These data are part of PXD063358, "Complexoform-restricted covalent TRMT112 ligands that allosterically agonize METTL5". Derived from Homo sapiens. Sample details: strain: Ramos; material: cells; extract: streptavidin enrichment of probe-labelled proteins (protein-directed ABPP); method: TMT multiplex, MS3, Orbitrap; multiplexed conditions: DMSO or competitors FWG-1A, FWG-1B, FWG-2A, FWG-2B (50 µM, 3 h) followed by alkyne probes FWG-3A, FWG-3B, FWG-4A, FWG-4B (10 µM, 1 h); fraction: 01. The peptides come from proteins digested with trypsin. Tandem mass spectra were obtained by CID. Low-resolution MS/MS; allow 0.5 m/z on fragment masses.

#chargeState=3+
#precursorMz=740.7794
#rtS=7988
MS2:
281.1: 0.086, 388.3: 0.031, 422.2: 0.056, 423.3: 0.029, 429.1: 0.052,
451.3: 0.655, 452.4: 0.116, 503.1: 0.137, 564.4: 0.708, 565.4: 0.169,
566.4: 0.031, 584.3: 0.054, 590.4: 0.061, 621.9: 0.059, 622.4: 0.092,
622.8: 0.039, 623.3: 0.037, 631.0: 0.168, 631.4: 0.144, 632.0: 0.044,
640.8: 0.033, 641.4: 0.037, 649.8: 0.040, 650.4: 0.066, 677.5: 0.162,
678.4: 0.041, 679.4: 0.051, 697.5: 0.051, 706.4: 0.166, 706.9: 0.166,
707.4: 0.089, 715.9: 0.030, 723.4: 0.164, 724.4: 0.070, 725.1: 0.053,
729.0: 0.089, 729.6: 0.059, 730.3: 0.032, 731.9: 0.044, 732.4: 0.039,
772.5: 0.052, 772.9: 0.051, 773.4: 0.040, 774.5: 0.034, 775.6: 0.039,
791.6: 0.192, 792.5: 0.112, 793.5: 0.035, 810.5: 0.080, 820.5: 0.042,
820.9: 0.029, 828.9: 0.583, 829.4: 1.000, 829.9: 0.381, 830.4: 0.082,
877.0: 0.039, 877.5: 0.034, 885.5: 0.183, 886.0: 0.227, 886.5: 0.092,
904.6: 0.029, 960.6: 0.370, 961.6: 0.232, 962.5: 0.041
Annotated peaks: {"y1 +K(+304.21)": 451.3, "y2 +L": 564.4, "y4 +NL": 791.6, "y5 +L": 904.6, "y9^2": 631.0, "b3 +(+304.21)-ATI": 590.4, "b6 +SPW": 960.6, "b13^2": 829.4, "b14^2 +L": 886.0, "b11-18^2": 706.4, "y3 or b4": 677.5, "y1 13C": 452.4, "y2 13C": 565.4, "y4 13C": 792.5, "b6 13C": 961.6}
ID: (+304.21)-ATISPWPGTTLNLLK(+304.21) 99%
Modified residues: a TMTpro tag on the N-terminus and a TMTpro tag on K15 | Error: -0.5 ppm | Bonds covered: 6 of 14 | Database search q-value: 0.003 | Protein: Nitric oxide-associated protein 1 (NOA1, Q8NC60) | Location: 375-389 | Measured neutral mass: 2219.316 Da